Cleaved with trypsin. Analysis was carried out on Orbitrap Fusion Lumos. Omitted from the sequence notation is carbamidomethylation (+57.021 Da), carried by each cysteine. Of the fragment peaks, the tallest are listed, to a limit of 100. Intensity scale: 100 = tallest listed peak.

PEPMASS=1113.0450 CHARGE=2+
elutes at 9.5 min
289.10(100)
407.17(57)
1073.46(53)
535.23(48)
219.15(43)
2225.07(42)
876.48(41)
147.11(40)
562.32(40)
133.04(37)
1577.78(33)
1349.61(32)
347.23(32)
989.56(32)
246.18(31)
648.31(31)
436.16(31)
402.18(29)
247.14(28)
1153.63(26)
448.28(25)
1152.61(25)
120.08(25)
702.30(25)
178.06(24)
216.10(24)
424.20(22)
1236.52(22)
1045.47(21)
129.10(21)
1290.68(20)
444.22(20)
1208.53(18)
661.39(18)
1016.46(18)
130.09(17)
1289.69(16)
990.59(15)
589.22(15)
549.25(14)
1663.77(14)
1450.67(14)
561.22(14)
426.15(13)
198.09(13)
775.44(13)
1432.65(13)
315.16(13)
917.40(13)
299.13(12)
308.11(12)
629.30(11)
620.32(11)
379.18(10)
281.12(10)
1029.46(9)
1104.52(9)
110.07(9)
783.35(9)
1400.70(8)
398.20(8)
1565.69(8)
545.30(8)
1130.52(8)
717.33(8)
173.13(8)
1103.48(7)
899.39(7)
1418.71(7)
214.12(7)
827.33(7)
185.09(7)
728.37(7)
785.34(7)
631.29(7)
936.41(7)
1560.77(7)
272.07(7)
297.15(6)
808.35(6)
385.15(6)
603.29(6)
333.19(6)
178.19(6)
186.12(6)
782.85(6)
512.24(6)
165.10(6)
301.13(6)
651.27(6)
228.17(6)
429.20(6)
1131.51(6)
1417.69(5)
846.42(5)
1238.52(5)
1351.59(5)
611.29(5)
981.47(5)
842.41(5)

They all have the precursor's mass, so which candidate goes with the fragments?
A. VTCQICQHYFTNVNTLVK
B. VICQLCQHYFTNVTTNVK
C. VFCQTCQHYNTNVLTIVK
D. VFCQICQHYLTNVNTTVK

D

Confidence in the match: very strong, 99%
Labelled peaks: 289.10 int. CQ, 407.17 b3, 1073.46 b8, 535.23 b4, 219.15 a2, 2225.07 prec, 876.48 y8, 147.11 y1, 562.32 y5, 133.04 immonium C(cam), 1577.78 y13, 1349.61 b10, 347.23 y3, 989.56 y9, 246.18 y2, 648.31 b5, 436.16 int. FCQ, 402.18 int. CQI, 247.14 b2, 448.28 y4, 1152.61 y10, 120.08 immonium F, 216.10 int. TN, 1236.52 b9, 1045.47 a8, 129.10 y1-H2O, 1208.53 a9, 661.39 y6, 130.09 y1-NH3, 1289.69 y11, 589.22 int. CQHY, 549.25 int. FCQI, 1663.77 b13, 1450.67 b11, 426.15 int. CQH, 198.09 int. TN-H2O, 775.44 y7, 1432.65 b11-H2O, 315.16 int. TNV, 308.11 int. FC, 620.32 a5, 379.18 a3, 1104.52 prec-NH3^2, 110.07 immonium H, 783.35 b12^2 13C, 1400.70 y12-NH3, 545.30 y5-NH3, 717.33 b11-NH3^2, 214.12 int. NV, 631.29 b5-NH3, 936.41 b7, 1560.77 y13-NH3, 297.15 int. TNV-H2O, 808.35 b6, 186.12 int. NV-CO, 782.85 b12^2, 301.13 int. HY, 228.17 y2-H2O, 981.47 b16-H2O^2